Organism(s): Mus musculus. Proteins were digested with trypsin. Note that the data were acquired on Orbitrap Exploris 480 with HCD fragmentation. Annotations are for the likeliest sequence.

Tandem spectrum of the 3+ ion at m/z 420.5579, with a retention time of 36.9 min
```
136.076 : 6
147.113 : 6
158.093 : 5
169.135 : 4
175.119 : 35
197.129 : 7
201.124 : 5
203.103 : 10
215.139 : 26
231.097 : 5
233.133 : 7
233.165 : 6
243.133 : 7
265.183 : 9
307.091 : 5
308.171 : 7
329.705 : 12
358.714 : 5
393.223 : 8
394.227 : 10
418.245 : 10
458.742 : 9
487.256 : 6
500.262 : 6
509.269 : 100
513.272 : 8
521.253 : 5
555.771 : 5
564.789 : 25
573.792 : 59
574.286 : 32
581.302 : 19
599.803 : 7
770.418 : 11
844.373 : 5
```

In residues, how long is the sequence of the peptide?
Number of residues: 10.

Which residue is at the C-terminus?
Arginine, i.e. R.

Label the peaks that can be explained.
  175.119 y1
  265.183 y4(2+)
  329.705 y5(2+)
  394.227 y6(2+)
  458.742 y7(2+)
  509.269 y8(2+)
  573.792 y9(2+)
  243.133 b2
  158.093 y1-NH3
  770.418 y6-NH3
  500.262 y8-H2O(2+)
  564.789 y9-H2O(2+)
  215.139 a2
  203.103 internal ET-CO
  231.097 internal ET

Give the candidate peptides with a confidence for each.
  LETEEERVVR (99%)

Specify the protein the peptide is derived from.
Beta-adrenergic receptor kinase 1 (Grk2, Q99MK8), residues 95 to 104.

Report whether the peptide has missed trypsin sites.
The count is 1, after R7.

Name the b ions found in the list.
b2.

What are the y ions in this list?
y1, y4, y5, y6, y7, y8 and y9.